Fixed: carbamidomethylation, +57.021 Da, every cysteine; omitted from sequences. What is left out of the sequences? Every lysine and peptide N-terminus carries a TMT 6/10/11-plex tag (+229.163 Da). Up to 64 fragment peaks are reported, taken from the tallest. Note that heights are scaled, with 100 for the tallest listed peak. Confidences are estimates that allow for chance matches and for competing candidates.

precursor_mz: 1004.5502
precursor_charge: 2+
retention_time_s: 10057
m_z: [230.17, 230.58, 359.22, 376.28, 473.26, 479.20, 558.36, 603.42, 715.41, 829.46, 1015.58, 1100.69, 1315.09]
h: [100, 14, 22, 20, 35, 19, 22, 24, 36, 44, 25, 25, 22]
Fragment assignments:
b1: 359.22
y1: 376.28
b2: 473.26
a3: 558.36
y3: 603.42
b4: 715.41
b5: 829.46
b6: 1015.58
a7: 1100.69
ID: ENLENWLNYLNK
Posterior probability: 99%
Calculated monoisotopic mass: 2007.0831 Da
Precursor mass error: +1.4 ppm
Cleavages seen: 7 of 11
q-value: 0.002
Protein match: Guanine nucleotide-binding protein-like 3 (Gnl3, Q8CI11)
Protein positions: 184-195
Species: Mus musculus

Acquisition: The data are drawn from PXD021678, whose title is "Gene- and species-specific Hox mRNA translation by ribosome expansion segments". The analysed material came from Mus musculus. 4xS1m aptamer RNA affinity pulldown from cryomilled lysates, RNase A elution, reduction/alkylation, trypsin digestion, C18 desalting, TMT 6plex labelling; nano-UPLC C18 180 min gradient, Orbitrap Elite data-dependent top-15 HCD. The sample: strain: FVB; material: embryo lysate; time: embryonic day 11.5; extract: 4xS1m aptamer RNA pulldown, RNase A eluate. Digestion of the proteins employed trypsin. Acquisition details: instrument LTQ Orbitrap Elite, fragmentation HCD. MS2 resolution: low (0.5 m/z tolerance).